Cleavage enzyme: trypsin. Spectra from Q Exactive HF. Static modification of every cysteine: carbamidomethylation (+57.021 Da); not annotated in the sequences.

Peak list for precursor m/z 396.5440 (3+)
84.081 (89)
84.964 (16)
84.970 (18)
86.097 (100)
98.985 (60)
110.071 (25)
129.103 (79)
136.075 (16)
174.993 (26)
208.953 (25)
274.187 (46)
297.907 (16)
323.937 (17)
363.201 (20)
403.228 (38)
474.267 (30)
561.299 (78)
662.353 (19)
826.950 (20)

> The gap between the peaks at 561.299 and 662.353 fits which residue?
They sit 101.054 apart, and that matches threonine (T) (residue mass 101.048).

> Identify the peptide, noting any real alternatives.
M(ox)KHLTSAEVR (98%)

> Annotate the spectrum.
84.081 -> imm K-NH3 | 86.097 -> imm L/I | 110.071 -> imm H | 274.187 -> y(2) | 403.228 -> y(3) | 474.267 -> y(4) | 561.299 -> y(5) | 662.353 -> y(6)

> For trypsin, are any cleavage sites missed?
1, located after K2.

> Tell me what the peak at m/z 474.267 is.
The peak at m/z 474.267 belongs to y(4), i.e. the last 4 residues (AEVR), charge 1+.

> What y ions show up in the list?
y2, y3, y4, y5 and y6.